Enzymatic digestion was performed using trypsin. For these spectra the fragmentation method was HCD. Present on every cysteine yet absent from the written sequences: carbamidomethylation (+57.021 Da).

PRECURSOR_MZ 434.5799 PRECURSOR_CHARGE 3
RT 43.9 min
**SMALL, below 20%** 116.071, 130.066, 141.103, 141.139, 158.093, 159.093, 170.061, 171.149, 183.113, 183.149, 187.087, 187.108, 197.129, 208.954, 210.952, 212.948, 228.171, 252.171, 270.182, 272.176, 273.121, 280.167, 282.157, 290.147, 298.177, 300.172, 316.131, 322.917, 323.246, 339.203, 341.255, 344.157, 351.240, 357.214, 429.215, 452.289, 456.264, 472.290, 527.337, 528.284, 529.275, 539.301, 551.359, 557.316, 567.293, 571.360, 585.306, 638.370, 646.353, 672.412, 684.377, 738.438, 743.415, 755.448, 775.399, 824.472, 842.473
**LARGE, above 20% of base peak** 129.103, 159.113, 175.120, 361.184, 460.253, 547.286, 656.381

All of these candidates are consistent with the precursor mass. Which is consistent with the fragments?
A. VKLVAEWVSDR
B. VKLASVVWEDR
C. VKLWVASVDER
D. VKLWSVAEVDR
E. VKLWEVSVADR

E; VKLWEVSVADR.

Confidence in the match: confident, 98%
Fragment annotation: 158.093: y1-NH3, 159.093: imm(W), 159.113: internal VS-CO, 175.120: y1, 187.108: internal VS, 228.171: b2, 272.176: internal LW-CO, 273.121: y2-NH3, 290.147: y2, 300.172: internal LW, 316.131: internal WE, 323.246: b3-H2O, 341.255: b3, 344.157: y3-NH3, 357.214: internal VSVA, 361.184: y3, 429.215: internal LWE, 460.253: y4, 527.337: b4, 528.284: internal LWEV, 529.275: y5-H2O, 547.286: y5, 638.370: b5-H2O, 646.353: y6, 656.381: b5, 755.448: b6, 775.399: y7, 824.472: b7-H2O, 842.473: b7